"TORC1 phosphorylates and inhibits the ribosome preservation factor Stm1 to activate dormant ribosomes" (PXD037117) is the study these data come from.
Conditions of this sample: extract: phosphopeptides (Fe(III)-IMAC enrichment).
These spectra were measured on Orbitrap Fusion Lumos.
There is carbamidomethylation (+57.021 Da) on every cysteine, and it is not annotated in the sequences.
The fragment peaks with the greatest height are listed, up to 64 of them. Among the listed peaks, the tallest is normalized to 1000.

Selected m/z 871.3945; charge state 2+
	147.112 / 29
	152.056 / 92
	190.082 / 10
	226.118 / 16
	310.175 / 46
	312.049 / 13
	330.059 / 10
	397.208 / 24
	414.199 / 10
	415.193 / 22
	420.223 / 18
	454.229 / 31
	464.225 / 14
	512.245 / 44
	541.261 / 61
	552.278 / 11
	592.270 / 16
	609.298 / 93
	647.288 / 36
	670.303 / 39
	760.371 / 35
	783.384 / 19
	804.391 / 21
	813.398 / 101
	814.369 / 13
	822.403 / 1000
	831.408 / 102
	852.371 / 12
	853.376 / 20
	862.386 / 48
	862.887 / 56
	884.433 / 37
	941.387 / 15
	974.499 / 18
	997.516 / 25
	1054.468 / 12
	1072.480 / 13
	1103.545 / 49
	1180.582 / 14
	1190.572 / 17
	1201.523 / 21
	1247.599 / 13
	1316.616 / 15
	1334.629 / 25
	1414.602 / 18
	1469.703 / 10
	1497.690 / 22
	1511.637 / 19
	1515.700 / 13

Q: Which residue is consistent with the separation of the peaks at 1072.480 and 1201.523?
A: The spacing comes out at 129.043. That corresponds to glutamate (E), residue mass 129.043.

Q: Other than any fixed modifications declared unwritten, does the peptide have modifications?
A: Yes, it bears phosphorylation on S7.

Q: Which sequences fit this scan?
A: GSYRGGS[Phospho]ITLESGSYK
Probability: 0.95
Next best: none found

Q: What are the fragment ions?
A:
y(1) 147.112
y(2) 310.175
y(3) 397.208
y(4) 454.229
b(4) 464.225
y(5) 541.261
b(11)-H3PO4 2+ 552.278
b(7)-H3PO4 647.288
y(6) 670.303
b(8)-H3PO4 760.371
y(7) 783.384
parent-H3PO4 2+ 822.403
parent-H2O 2+ 862.386
parent-H2O 2+ M+1 862.887
y(8) 884.433
b(9)-H2O 941.387
b(10)-H3PO4 974.499
y(9) 997.516
b(10)-H2O 1054.468
b(10) 1072.480
b(11)-H3PO4 1103.545
y(12)-H3PO4 1180.582
b(12)-H3PO4 1190.572
b(11) 1201.523
b(13)-H3PO4 1247.599
b(14)-H3PO4 1334.629
b(14)-H2O 1414.602
b(15)-H3PO4 1497.690

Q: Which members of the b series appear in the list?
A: b4, b10 and b11.

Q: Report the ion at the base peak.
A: m/z 822.403 is labelled parent-H3PO4 2+, which refers to the whole peptide after loss of phosphoric acid.